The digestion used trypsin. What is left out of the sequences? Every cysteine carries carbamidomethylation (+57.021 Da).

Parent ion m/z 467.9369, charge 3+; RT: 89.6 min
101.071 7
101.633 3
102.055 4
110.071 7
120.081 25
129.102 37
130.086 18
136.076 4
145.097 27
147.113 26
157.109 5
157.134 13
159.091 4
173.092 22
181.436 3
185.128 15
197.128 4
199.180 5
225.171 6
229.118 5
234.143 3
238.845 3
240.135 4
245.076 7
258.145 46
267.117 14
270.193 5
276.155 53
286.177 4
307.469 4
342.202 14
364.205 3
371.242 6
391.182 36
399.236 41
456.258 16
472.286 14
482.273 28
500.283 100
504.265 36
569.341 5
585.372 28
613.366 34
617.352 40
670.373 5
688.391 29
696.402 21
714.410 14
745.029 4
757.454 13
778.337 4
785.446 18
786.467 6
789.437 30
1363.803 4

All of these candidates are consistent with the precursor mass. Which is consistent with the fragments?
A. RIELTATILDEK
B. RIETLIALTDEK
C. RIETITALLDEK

C (RIETITALLDEK). Ion types: b and y; matched: 10 for A, 8 for B and 13 for C.

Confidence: very strong, 99%
Labelled peaks:
102.055: immonium E
129.102: y1-H2O
130.086: y1-NH3
145.097: int(TA-CO)
147.113: y1
157.134: int(AL-CO)
173.092: int(TA)
185.128: int(AL)
229.118: int(LD)
245.076: int(DE)
258.145: y2-H2O
270.193: b2
276.155: y2
286.177: int(ITA)
342.202: int(LLD)
371.242: a3
391.182: y3
399.236: b3
472.286: a4
482.273: b4-H2O
500.283: b4
504.265: y4
585.372: a5
613.366: b5
617.352: y5
670.373: y6-H2O
688.391: y6
696.402: b6-H2O
714.410: b6
757.454: a7
785.446: b7
789.437: y7